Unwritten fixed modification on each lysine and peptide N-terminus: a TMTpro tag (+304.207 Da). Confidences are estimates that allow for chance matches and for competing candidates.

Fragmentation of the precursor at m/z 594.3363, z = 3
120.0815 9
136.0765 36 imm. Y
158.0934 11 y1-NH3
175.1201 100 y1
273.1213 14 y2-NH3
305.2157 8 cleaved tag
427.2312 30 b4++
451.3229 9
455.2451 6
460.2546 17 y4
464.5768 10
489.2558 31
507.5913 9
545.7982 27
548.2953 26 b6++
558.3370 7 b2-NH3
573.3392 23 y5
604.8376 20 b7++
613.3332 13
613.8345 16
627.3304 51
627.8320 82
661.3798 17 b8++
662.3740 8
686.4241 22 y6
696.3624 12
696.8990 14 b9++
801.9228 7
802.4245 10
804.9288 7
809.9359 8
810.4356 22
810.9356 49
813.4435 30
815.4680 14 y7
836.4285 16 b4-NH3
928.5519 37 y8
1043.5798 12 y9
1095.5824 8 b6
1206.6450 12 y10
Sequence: NRYDLEILAVDR
Confidence: 0.99
Modifications: only the fixed ones
Chemical formula: C72[13C]7H130N20[15N]2O24
Precursor error: +3.7 ppm
Intensity explained: 51%
Bond coverage: 9 of 11
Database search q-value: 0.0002
Protein: Protocadherin Fat 3 (Fat3, Q8BNA6)
Protein positions: 224-235
Taxon: Mus musculus
Neutral mass: 1779.987 Da
Residues the ladder does not order: N1-R2, V10-D11

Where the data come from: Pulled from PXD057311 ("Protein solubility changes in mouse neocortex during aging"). The specimen is from Mus musculus. Conditions of this sample: run type: fraction series; material: neocortex; fraction: basic pH fraction 64. The enzyme used for digestion was trypsin. The measurements used Orbitrap Exploris 480 as the mass spectrometer and HCD for fragmentation.